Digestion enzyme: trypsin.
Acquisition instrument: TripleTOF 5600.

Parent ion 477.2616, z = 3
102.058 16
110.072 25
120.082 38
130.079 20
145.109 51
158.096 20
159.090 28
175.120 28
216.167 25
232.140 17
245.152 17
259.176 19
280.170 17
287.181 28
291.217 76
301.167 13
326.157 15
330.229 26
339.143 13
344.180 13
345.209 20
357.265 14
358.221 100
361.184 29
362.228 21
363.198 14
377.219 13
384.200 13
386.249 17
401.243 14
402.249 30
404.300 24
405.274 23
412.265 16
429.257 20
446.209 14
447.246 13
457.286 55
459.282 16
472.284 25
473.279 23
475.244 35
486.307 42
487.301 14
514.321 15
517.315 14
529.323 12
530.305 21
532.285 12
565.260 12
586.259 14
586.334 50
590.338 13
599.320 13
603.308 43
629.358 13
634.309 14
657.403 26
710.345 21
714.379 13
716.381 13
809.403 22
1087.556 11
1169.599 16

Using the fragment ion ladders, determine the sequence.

The neutral mass of the precursor (m/z 477.2616, 3+) is 1428.763 Da.

From the C-terminus, the y series, with water plus one proton (19.018) as its origin:
y1 175.120: +156.102 = R
y2 232.140: +57.020 = G
y4 475.244: +243.104 = a gap that could be D + Q, or E + N, or G + W
y5 603.308: +128.064 = Q
y6 716.381: +113.073 = L/I
From the end of the y ladder to the whole peptide (MH+): 713.39 = residues not identified by this step

b ladder as read from the N-terminus, with a proton (1.007) as the base:
b2 287.181: +286.174 = a gap consistent with A + A, after taking off the terminal +144.10
b3 358.221: +71.040 = A
b4 457.286: +99.065 = V
b5 586.334: +129.048 = E
b6 714.379: +128.045 = Q

Reading, N- to C-terminus: {286.174}AVEQLQ{243.104}GR (unresolved stretches are given as masses). Any L could be I.

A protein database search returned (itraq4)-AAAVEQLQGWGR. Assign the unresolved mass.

The gap of 286.174 is (itraq4)-AA, calculated 286.176.
The gap of 243.104 is GW, calculated 243.101.
Whole peptide: calculated 1428.760 Da, measured 1428.763.

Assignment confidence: very high, 99%
Peak identities:
- y1 +R, 175.120
- y2 +G, 232.140
- y4 +GW, 475.244
- y5 +Q, 603.308
- y6 +L, 716.381
- b2 +(itraq4)-AA, 287.181
- b3 +A, 358.221
- b4 +V, 457.286
- b5 +E, 586.334
- b6 +Q, 714.379
- y1-NH3, 158.096
- a3, 330.229
- W immonium, 159.090
- tag ion, 145.109